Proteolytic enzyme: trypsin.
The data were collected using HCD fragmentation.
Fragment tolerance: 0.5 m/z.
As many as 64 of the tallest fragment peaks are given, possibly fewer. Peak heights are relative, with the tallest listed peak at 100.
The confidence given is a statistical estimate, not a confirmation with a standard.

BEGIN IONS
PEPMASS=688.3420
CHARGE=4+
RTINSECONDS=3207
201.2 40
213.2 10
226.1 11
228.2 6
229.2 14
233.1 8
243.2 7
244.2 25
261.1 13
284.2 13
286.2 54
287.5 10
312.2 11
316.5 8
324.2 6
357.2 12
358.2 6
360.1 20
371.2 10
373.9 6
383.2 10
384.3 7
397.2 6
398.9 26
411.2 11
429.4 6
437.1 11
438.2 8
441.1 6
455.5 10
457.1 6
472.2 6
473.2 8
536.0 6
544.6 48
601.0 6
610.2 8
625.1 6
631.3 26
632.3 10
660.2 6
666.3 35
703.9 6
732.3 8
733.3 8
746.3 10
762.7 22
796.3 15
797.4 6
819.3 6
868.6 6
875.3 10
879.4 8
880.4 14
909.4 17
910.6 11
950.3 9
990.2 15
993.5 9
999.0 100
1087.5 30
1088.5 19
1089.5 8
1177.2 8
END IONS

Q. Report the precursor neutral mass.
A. From (m/z − 1.00728) × 4 we get 2749.339 Da.

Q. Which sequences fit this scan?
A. GLDIENLPYVIHADIPDEDGYVHR (99%)

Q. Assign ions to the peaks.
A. b3 = 286.2 | y9++ = 544.6 | y17+++ = 666.3 | y9 = 1087.5 | y5 = 631.3 | y13++ = 762.7 | y9 iso1 = 1088.5 | y3 = 411.2 | y2 = 312.2 | y6 = 746.3 | y5 iso1 = 632.3 | y7 = 875.3 | a4 = 371.2 | y16++ = 950.3 | y10++ = 601.0 | y6++ = 373.9 | y15++ = 868.6

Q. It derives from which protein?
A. Probable ATP-dependent RNA helicase YfmL (yfmL, O34750), residues 304 to 327.

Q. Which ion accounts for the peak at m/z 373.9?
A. The signal at m/z 373.9 corresponds to y6++, namely the last 6 residues (DGYVHR), charge 2+.